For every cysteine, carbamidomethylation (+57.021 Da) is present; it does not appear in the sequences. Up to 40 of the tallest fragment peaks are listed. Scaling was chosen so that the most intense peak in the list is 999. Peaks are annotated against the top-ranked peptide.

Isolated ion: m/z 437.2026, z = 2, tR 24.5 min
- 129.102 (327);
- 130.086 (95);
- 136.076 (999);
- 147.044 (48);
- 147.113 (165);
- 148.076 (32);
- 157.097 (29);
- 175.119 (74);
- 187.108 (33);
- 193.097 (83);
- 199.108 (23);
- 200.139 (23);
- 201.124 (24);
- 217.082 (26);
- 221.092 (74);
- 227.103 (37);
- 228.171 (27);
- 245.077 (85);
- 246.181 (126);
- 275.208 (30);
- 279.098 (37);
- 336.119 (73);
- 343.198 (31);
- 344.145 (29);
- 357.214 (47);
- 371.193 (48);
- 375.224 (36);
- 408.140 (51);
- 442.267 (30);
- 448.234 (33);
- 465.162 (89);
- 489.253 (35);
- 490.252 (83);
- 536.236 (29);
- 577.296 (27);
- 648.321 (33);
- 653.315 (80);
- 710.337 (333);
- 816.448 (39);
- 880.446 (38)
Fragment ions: 129.102 y1-H2O; 130.086 y1-NH3; 136.076 imm(Y); 147.113 y1; 193.097 a2; 217.082 internal-DE-CO; 221.092 b2; 228.171 y2-H2O; 245.077 internal-DE; 246.181 y2; 279.098 internal-YD; 336.119 internal-GYD; 344.145 internal-DEV; 357.214 y3-H2O; 375.224 y3; 408.140 internal-YDE; 465.162 internal-GYDE; 490.252 y4; 653.315 y5; 710.337 y6
Ranked matches:
1. YGYDEVK (0.99)
Modified residues: none
Molecular formula: C40H56N8O14
Calculated mass: 872.3916 Da
Mass error: -1.1 ppm
Matched intensity: 80%
Species: Sulfurospirillum multivorans
Precursor neutral mass: 872.391 Da
Order not shown by the fragments: none

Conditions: Species in the dataset: Sulfurospirillum multivorans and Sulfurospirillum cavolei NBRC 109482. The sample: material: cells; extract: crude extract, short SDS gel cleanup. Digestion of the proteins employed trypsin. Recorded with HCD fragmentation (instrument: Orbitrap Fusion).